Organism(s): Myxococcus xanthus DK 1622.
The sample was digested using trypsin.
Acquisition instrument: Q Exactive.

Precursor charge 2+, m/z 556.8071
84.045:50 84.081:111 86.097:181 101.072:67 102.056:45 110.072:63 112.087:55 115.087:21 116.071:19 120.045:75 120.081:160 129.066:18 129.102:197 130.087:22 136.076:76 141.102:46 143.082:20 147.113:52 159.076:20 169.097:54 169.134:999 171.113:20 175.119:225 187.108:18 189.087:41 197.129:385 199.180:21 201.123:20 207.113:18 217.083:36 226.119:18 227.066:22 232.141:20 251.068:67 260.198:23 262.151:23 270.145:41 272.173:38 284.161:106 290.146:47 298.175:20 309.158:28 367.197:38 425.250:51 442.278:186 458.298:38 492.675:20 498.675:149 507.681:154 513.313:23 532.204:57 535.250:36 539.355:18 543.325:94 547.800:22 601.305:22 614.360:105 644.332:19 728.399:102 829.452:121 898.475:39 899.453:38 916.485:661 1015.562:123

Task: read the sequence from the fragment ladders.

The precursor appears at m/z 556.8071 with charge 2+; its neutral mass is 1111.600 Da.

From a start of water plus a proton (19.018), the y ions read from the C-terminal end:
y1 175.119: +156.101 = R
y2 232.141: +57.022 = G
y4 442.278: +210.137 = maybe L/I + P; order not shown
y5 543.325: +101.047 = T
y6 614.360: +71.035 = A
y7 728.399: +114.039 = N
y8 829.452: +101.053 = T
y9 916.485: +87.033 = S
y10 1015.562: +99.077 = V
The last y ion falls 97.04 short of MH+, which corresponds to P

b series, read from the N-terminus, beginning at a proton (1.007):
b2 197.129: +196.122 = maybe P + V; order not shown
b3 284.161: +87.032 = S

What the steps support is PVSTNAT[210.137 Da]GR; they leave the rest open.

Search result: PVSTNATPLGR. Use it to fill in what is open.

210.137 = PL (calculated 210.137)
Its calculated mass is 1111.599 Da, and the precursor gives 1111.600.

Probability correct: 0.99
Annotated peaks:
mz,ion
86.10,imm. L/I
112.09,imm. R-NH3
169.10,int(VS-H2O)
169.13,a2
171.11,int(LG)
175.12,y1
187.11,int(VS)
189.09,int(ST)
197.13,b2
232.14,y2
270.15,int(ATP)
284.16,b3
367.20,b4-H2O
425.25,y4-NH3
442.28,y4
543.33,y5
547.80,precursor-H2O^2+
614.36,y6
728.40,y7
829.45,y8
898.48,y9-H2O
899.45,y9-NH3
916.49,y9
1015.56,y10